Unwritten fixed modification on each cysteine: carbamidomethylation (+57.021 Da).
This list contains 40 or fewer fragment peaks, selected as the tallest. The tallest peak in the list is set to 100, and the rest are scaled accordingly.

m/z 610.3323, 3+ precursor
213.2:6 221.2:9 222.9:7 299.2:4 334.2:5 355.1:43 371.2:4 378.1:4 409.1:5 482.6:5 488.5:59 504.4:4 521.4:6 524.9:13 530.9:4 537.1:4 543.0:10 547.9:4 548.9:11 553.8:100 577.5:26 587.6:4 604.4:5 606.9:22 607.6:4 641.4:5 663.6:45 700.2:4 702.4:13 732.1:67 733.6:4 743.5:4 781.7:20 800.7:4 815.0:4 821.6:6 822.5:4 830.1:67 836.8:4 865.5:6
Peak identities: y6 = 821.6, y9++ +YNN = 606.9, y10++ +L = 663.6, y11++ +H = 732.1, y11+++ = 488.5, y12++ +V = 781.7, y13++ +P = 830.1, y13+++ = 553.8, y14++ +A = 865.5, b5 = 504.4, y5-NH3 = 641.4, b10-H2O++ or y14+++ = 577.5, y6 isotope = 822.5
Leading candidate: VAPVHLYNNYVDIRR
Certainty: 99%
Elemental formula: C83H129N25O22
Theoretical neutral mass: 1827.9744 Da
Precursor mass error: +0.4 ppm
Intensity explained: 69%
Backbone bonds with an ion: 7 of 14
Protein match: Kynureninase (kynu-1, Q18026)
Protein positions: 449-463
Order not fixed by the main ion series: Y7-N9, Y10-R15

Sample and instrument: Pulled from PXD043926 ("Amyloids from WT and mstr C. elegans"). Species sampled: Caenorhabditis elegans. Conditions of this sample: strain: N2; genotype: wild type; material: whole worms; time: young adult; extract: amyloid enrichment (water-recovered, NaCl-precipitated insoluble fraction). Digest: trypsin. Fragmentation: HCD; instrument: Orbitrap Fusion Lumos. MS2 resolution: low (0.5 m/z tolerance).